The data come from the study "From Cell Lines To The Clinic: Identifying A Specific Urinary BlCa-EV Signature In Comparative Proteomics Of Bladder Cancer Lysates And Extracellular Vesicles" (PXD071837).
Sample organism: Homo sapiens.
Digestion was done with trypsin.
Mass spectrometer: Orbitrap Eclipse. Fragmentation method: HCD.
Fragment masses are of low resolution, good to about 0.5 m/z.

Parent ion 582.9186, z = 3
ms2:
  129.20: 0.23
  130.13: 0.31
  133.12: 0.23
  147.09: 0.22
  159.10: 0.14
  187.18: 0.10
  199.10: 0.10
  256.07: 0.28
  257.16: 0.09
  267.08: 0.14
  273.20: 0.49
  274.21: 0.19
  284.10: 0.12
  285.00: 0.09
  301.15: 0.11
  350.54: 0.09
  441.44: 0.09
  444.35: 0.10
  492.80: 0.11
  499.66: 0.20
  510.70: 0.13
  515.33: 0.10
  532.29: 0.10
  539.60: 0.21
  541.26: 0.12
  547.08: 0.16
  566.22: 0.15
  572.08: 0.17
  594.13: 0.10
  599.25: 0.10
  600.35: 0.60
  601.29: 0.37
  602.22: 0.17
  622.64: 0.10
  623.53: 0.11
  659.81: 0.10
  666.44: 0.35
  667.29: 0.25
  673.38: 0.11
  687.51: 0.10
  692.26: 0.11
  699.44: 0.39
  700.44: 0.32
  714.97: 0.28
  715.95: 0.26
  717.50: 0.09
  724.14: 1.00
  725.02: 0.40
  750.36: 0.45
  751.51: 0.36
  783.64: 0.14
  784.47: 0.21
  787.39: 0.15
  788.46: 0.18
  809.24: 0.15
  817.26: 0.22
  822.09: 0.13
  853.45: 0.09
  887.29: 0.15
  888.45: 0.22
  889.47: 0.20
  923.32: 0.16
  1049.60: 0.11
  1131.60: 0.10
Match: NWDSLDEHGVC[Carbamidomethyl]TADK
Confidence in the match: 99%
Modifications: carbamidomethylation on C11
Calculated monoisotopic mass: 1745.7315 Da
Error: +1.4 ppm
Share of listed intensity explained: 36%
Cleavages seen: 9 of 14
Protein match: Mitochondrial tRNA-specific 2-thiouridylase 1 (TRMU, O75648)
Taxon: Homo sapiens
Measured neutral mass: 1745.734 Da
What each peak is: y1-H2O at 129.20, y1-NH3 at 130.13, y1 at 147.09, immonium W at 159.10, a2 at 273.20, b2-NH3 at 284.10, b2 at 301.15, y8(2+) at 444.35, b8(2+) or y9-H2O(2+) at 499.66, y10(2+) at 566.22, y5 at 594.13, b5-NH3 at 599.25, y11(2+) at 622.64, y12(2+) at 666.44, y13(2+) at 724.14, y7 at 750.36, y14(2+) at 817.26, y8 at 887.29, y10 at 1131.60